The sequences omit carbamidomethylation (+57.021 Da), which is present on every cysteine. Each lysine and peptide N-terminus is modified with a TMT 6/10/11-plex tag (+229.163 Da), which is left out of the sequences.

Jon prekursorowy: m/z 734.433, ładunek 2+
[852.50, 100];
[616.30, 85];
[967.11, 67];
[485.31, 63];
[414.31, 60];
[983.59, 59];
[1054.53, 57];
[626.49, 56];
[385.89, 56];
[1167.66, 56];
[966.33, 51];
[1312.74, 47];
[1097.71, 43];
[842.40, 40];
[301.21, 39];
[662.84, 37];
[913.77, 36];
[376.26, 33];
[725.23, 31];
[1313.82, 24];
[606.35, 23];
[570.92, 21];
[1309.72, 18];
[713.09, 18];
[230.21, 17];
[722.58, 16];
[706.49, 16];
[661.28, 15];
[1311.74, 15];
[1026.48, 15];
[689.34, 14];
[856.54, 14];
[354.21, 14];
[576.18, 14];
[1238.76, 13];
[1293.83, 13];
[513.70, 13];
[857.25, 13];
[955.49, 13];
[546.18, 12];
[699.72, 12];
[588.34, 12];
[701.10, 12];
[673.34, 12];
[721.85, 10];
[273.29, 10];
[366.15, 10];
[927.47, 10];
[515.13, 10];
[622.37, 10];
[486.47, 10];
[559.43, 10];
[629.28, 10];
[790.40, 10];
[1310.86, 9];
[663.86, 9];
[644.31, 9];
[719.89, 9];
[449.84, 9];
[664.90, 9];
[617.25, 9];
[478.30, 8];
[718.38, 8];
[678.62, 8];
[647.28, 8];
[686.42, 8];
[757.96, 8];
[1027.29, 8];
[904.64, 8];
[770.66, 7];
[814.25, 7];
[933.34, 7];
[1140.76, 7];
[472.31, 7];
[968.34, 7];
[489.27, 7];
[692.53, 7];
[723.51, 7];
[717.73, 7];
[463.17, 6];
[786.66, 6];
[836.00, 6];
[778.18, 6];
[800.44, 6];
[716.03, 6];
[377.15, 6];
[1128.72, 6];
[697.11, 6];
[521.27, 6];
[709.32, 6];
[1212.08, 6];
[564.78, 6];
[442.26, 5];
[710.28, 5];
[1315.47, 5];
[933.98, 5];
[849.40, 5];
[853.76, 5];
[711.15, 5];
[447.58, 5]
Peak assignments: 442.26 y4; 626.49 y6 +LA; 852.50 y8 +PE; 983.59 y9 +M; 1054.53 y10 +A; 1167.66 y11 +L; 301.21 b1 +A; 414.31 b2 +L; 485.31 b3 +A; 616.30 b4 +M; 842.40 b6 +PE; 955.49 b7 +L; 1026.48 b8 +A; 1097.71 b9 +A; 1293.83 b11 +PV; 354.21 y3-NH3; 273.29 a1; 588.34 a4; 725.23 prec-H2O²⁺; 486.47 b3+i; 617.25 b4+i; 1027.29 b8+i
Top hit: ALAMPELAAPVR (very strong, 99%)
Mods: only the fixed ones
Molecular formula: C63[13C]4H115N16[15N]O17S
Monoisotopic mass: 1466.8482 Da
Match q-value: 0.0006

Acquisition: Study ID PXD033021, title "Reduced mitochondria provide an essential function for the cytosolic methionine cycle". Taxonomy: Paratrimastix pyriformis. Conditions of this sample: material: cells; tmt channels: differential centrifugation subcellular fractions (LOPIT). Enzyme: trypsin. Acquisition details: instrument Orbitrap Fusion, fragmentation CID. Expect fragment mass errors of up to 0.5 m/z.